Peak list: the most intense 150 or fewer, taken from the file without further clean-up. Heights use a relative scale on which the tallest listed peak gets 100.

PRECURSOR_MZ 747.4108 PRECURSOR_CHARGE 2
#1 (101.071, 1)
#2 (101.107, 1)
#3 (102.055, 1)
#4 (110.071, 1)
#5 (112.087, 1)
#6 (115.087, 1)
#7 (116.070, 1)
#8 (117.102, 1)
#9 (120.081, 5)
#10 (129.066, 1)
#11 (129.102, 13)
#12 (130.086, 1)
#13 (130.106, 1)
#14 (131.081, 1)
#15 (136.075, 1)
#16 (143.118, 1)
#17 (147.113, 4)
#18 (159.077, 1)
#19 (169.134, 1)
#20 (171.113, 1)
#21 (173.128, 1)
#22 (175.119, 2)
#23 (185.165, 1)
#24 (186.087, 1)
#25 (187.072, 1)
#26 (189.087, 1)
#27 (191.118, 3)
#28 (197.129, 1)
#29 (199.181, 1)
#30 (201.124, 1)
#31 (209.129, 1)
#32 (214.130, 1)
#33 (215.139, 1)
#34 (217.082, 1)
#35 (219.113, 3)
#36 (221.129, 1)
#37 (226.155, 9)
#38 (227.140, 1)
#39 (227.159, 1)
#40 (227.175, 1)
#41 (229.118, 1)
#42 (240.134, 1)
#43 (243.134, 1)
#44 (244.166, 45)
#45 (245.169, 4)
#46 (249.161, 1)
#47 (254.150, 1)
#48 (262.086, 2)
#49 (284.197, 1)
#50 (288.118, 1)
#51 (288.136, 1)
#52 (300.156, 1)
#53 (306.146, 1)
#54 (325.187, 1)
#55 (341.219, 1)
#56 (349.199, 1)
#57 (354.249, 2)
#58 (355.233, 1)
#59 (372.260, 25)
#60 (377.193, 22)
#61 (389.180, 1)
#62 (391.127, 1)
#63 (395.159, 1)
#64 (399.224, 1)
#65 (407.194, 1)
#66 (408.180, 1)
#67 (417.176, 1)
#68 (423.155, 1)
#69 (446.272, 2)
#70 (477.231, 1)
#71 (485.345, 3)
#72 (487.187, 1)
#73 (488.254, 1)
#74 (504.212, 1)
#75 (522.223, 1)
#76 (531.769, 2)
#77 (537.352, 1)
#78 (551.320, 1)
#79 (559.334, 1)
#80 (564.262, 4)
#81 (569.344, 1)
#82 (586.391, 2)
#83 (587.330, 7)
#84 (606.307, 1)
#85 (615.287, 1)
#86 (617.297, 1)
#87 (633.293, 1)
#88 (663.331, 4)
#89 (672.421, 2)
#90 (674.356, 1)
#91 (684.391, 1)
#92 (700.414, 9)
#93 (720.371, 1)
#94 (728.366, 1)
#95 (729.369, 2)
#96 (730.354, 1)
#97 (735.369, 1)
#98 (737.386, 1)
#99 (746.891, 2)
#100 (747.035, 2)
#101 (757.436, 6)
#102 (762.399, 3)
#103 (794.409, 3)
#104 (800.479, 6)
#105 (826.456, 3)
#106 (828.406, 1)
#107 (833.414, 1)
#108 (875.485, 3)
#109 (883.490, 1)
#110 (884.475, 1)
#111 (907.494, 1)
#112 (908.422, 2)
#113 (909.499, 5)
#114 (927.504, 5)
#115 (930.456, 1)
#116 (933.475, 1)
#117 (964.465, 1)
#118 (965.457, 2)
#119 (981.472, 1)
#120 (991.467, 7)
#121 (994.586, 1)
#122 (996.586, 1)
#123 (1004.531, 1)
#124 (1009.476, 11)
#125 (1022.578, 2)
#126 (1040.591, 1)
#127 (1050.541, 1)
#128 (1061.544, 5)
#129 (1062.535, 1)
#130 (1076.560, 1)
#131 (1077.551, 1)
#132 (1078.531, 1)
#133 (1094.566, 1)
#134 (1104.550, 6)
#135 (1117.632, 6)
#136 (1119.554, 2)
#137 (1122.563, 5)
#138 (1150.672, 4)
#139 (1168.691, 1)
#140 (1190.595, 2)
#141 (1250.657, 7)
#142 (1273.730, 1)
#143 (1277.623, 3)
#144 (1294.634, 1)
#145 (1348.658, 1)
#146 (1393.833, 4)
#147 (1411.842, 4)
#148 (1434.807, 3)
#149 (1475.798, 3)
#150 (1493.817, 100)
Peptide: YGRPLLGC(triox)TIKPK
P(correct): 90%
Molecular formula: C66H112N18O19S
Monoisotopic mass: 1492.8072 Da
Mass error: -0.1 ppm
Bond coverage: 10 of 12
Precursor neutral mass: 1492.807 Da
Fragment annotation: immonium K (101.11) | immonium R-NH3 (112.09) | y1-H2O (129.10) | y1-NH3 (130.09) | y1-H2O 13C (130.11) | immonium Y (136.08) | LG-CO internal (143.12) | y1 (147.11) | LG internal (171.11) | TI-H2O internal (197.13) | LL-CO internal (199.18) | GR internal (214.13) | TI internal (215.14) | y2-H2O (226.16) | y2-NH3 (227.14) | y2-H2O 13C (227.16) | LL internal (227.18) | y2 (244.17) | y2 13C (245.17) | LLG internal (284.20) | a3 (349.20) | y3-H2O (354.25) | y3-NH3 (355.23) | y3 (372.26) | b3 (377.19) | LGC(triox)T internal (423.16) | y4 (485.35) | a5 (559.33) | y5 (586.39) | b5 (587.33) | PLLGC(triox)T internal (633.29) | a6 (672.42) | b12++ (674.36) | b6 (700.41) | y6 (737.39) | b7 (757.44) | y7 (794.41) | y8 (907.49) | b8 (908.42) | b9-H2O (991.47) | b9 (1009.48) | a10 (1094.57) | b10-H2O (1104.55) | y10 (1117.63) | b10 (1122.56) | b11 (1250.66) | y11 (1273.73) | precursor (1493.82)

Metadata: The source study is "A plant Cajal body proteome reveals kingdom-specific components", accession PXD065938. The sample is from Nicotiana benthamiana. Sample conditions: material: leaf nuclear fractions and isolated Cajal bodies; extract: fluorescence-activated sorted nuclei and particles, crosslink reversed; method: label-free, Orbitrap Exploris 480, top20 HCD; pooled peak list. For digestion, trypsin was used. The software merged each recognised isotope cluster into one peak at charge 1.